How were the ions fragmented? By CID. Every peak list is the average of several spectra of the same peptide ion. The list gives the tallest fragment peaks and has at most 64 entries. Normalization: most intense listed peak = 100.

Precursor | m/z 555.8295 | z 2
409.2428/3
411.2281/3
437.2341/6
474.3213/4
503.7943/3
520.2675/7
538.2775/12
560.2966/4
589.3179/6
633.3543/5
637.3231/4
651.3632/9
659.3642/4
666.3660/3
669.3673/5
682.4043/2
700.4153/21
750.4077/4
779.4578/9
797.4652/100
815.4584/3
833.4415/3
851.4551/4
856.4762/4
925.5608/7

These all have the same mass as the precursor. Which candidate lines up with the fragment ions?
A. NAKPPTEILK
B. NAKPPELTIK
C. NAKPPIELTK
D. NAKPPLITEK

B. Compare the matched b and y ions: 5 for A, 8 for B, 5 for C and 4 for D.

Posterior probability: 99%
Peak labels:
797.4652 y7
700.4153 y6
538.2775 int(PPELT)
779.4578 y7-H2O
651.3632 int(PPELTI)
925.5608 y8
437.2341 int(PPEL)
851.4551 b8
750.4077 b7
637.3231 b6
474.3213 y4
833.4415 b8-H2O
411.2281 b4
682.4043 y6-H2O